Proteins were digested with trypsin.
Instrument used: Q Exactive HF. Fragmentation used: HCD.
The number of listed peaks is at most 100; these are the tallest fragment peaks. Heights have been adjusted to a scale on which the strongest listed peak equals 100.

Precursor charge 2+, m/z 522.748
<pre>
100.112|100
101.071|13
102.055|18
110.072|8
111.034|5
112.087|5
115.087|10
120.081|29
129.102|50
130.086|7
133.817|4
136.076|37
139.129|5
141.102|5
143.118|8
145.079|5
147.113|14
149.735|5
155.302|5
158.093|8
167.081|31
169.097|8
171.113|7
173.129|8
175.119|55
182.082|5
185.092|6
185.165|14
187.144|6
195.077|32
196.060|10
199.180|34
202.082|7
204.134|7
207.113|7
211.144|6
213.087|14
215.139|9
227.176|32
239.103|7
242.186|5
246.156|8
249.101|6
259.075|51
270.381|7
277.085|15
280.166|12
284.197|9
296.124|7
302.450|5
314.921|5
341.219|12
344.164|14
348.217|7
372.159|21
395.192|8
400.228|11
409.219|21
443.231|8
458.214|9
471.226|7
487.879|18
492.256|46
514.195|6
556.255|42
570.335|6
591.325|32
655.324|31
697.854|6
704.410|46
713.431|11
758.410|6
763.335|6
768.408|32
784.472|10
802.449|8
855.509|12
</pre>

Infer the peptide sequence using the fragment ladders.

The precursor at m/z 522.748, charge 2+, has a neutral mass of 1043.481 Da.

Take water plus a proton (19.018) as the start and read the y series from the C-terminus:
y1 175.119: +156.101 = R
y2 246.156: +71.037 = A
y3 409.219: +163.063 = Y
y4 556.255: +147.036 = M(+15.99)
y5 655.324: +99.069 = V
y6 768.408: +113.084 = L/I
MH+ - last y ion: 276.08 = possibly E + M(+15.99)

That gives [276.08]LVM[Oxidation]YAR; these steps do not settle the rest. L = Leu or Ile.

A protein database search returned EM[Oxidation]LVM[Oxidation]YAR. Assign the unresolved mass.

- EM[Oxidation]: calculated 276.078, observed 276.08
Calculated mass 1043.478 Da; observed 1043.481 Da.

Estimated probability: 99%
Explained peaks: 102.055 (a1) | 112.087 (R-NH3 immonium) | 136.076 (Y immonium) | 158.093 (y1-NH3) | 175.119 (y1) | 213.087 (b2-CH4SO) | 246.156 (y2) | 259.075 (b2-H2O) | 277.085 (b2) | 372.159 (b3-H2O) | 409.219 (y3) | 471.226 (b4-H2O) | 492.256 (y4-CH4SO) | 556.255 (y4) | 591.325 (y5-CH4SO) | 655.324 (y5) | 704.410 (y6-CH4SO) | 768.408 (y6)